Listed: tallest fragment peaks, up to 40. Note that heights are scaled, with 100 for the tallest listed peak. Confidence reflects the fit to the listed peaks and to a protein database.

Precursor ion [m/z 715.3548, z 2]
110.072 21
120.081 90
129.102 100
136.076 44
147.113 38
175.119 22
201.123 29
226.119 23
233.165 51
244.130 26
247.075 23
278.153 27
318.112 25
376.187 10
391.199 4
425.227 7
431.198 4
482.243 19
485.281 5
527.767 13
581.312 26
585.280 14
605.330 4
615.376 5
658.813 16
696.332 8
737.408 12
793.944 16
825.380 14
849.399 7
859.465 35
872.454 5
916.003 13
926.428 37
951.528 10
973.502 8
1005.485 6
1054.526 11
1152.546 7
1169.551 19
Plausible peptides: {"LFDKTEDVGFMK": 0.99}
Theoretical neutral mass: 1428.6959 Da
Error: -0.6 ppm
Taxon: Mus musculus
Neutral mass: 1428.695 Da
Residues whose order the peaks leave open: none
Fragment annotation:
immonium F: 120.081
y1-H2O: 129.102
y1: 147.113
a2: 233.165
DK internal: 244.130
y2: 278.153
b3: 376.187
FDK internal: 391.199
y4: 482.243
y9 2+: 527.767
y5: 581.312
y10 2+: 585.280
b5: 605.330
y11 2+: 658.813
y6: 696.332
y7: 825.380
b7: 849.399
y8: 926.428
b9: 1005.485
y9: 1054.526
y10: 1169.551

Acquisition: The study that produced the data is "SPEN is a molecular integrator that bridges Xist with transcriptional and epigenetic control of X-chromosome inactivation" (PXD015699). Taxon: Mus musculus. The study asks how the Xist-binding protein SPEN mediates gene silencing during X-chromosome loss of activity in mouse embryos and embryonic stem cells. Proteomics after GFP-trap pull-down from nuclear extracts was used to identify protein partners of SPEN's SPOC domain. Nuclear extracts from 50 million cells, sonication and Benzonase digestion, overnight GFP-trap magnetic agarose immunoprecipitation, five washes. Sample conditions: material: nuclear extract; extract: GFP-trap immunoprecipitate. enzyme=trypsin. The instrument in this experiment was Q Exactive HF-X; ions were fragmented by HCD.